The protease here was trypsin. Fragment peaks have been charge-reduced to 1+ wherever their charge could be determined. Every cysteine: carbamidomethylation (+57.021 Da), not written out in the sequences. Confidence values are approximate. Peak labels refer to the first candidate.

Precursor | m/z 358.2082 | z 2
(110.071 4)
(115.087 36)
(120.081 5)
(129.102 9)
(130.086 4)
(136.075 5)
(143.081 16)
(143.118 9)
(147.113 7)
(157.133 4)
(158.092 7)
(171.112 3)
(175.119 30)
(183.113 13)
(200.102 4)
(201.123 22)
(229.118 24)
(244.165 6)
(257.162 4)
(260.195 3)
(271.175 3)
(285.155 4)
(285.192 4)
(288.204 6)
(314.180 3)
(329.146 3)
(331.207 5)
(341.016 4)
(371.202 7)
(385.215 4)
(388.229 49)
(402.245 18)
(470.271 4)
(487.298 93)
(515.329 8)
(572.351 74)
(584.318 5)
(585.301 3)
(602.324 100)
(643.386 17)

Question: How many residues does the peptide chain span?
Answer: It contains 7 residues.

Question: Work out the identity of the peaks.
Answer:
  175.119 y1+
  331.207 y3+
  388.229 y4+
  487.298 y5+
  602.324 y6+
  229.118 b2+
  158.092 y1-NH3+
  257.162 y2-NH3+
  314.180 y3-NH3+
  371.202 y4-NH3+
  470.271 y5-NH3+
  584.318 y6-H2O+
  585.301 y6-NH3+
  201.123 a2+
  329.146 internal DVGG

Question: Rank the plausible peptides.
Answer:
1. IDVGGVR, 0.99

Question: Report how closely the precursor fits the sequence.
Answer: The deviation from the calculated m/z of 358.2085 is -0.8 ppm.

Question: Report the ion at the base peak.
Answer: The peak at m/z 602.324 is y6+: the last 6 residues (DVGGVR), charge 1+.

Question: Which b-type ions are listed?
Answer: b2.